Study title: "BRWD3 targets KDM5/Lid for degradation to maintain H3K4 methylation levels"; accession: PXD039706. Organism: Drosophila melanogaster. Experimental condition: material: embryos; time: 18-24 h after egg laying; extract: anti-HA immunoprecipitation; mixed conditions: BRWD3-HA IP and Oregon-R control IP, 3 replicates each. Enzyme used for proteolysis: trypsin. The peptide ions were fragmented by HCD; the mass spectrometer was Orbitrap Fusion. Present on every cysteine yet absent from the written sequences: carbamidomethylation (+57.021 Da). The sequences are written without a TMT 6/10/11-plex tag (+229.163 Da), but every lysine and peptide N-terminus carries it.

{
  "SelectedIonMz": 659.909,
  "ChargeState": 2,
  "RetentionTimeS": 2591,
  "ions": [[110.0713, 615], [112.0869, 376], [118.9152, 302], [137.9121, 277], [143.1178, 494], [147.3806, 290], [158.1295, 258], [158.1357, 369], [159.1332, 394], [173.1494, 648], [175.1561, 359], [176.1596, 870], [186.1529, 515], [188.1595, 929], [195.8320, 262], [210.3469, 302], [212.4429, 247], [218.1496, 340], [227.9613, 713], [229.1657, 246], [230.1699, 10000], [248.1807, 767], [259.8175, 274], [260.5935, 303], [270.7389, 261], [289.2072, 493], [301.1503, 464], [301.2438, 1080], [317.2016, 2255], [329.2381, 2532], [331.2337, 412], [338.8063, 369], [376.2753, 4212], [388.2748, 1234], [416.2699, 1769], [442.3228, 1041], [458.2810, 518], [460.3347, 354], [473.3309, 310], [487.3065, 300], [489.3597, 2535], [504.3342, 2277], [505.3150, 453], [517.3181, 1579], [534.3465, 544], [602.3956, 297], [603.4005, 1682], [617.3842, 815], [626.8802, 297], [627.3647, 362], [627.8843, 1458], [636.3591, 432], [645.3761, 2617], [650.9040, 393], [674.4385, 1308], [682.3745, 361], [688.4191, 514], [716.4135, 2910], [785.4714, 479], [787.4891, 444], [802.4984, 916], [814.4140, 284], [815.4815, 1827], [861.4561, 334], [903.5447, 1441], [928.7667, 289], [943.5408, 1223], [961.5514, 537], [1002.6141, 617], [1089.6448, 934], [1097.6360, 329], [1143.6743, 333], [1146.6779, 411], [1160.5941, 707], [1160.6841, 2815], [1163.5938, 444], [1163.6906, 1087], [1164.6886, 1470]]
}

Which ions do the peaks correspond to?
376.2753	y(1) +K
504.3342	y(2) +Q
603.4005	y(3) +V
674.4385	y(4) +A
802.4984	y(5) +Q
903.5447	y(6) +T
1002.6141	y(7) +V
317.2016	b(1) +S
416.2699	b(2) +V
517.3181	b(3) +T
645.3761	b(4) +Q
716.4135	b(5) +A
815.4815	b(6) +V
943.5408	b(7) +Q
487.3065	y(2)-17
785.4714	y(5)-17
627.3647	b(4)-18
289.2072	a(1)
388.2748	a(2)
617.3842	a(4)
688.4191	a(5)
787.4891	a(6)
650.9040	p-18^2+
301.1503	int(TQA)
230.1699	cleaved tag

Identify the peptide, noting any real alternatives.
- SVTQAVQK [near certain, 99%]

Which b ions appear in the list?
b1, b2, b3, b4, b5, b6 and b7.

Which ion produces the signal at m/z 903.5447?
Ion y(6) is the peak at m/z 903.5447: the last 6 residues (TQAVQK), charge 1+.

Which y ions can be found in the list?
y1, y2, y3, y4, y5, y6 and y7.

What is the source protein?
Reticulon-like protein (Rtnl1, E1JHT6), residues 465 to 472 (shared; other genes: 2).